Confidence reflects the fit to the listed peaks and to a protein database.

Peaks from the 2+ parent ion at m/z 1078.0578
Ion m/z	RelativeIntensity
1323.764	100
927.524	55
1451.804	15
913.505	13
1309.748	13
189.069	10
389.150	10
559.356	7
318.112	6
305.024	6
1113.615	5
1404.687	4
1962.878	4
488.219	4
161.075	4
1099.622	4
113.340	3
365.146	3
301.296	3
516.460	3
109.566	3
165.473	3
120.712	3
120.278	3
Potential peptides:
1. GMEAVDTGAPISVPVGDVTLGR[Methyl] (prob. 0.30)
2. GMEAVDTGAPISVPVGD[Methyl]VTLGR (prob. 0.05)
These differ only in where the modification sits.
Observed mass: 2154.101 Da
Fragment annotation (first sequence): 1323.764 is y13; 927.524 is y9; 189.069 is b2; 389.150 is b4; 559.356 is y5; 318.112 is b3; 1113.615 is y11; 488.219 is b5; 161.075 is a2

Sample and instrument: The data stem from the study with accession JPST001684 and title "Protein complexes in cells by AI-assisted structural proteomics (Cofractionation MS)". Sample from Bacillus subtilis subsp. subtilis str. 168. Experimental condition: strain: 168. Proteolysis was carried out with trypsin. Source instrument: Q Exactive.